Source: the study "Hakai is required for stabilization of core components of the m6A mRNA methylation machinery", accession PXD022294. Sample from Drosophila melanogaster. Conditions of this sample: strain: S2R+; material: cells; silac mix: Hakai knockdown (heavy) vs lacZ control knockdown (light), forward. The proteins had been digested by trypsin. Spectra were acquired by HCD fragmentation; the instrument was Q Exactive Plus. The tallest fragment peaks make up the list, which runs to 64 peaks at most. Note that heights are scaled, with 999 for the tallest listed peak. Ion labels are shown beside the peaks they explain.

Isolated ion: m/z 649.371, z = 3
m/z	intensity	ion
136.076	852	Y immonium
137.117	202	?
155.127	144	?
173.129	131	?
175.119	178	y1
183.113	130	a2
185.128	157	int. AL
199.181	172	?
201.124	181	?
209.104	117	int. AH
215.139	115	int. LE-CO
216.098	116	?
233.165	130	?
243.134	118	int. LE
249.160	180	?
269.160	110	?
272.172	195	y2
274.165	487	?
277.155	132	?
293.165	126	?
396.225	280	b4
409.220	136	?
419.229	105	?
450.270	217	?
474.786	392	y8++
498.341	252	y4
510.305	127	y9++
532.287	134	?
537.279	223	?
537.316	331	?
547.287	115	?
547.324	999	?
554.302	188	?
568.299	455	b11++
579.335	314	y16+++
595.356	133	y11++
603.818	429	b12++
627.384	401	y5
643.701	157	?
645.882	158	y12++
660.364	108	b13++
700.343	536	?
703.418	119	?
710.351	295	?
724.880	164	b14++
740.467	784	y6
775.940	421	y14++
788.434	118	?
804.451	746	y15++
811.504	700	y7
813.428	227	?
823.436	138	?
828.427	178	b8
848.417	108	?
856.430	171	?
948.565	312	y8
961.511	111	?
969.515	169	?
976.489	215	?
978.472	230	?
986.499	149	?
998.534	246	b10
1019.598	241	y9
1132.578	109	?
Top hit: (pyro)-QVKGPYTAVAHALEIIPR (0.99)
Bond coverage: 14 of 17; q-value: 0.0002; Protein match: T-complex protein 1 subunit gamma (CCT3, P48605); Residues: 428-445; Stretches of unproven order: Q1-V2, P5-Y6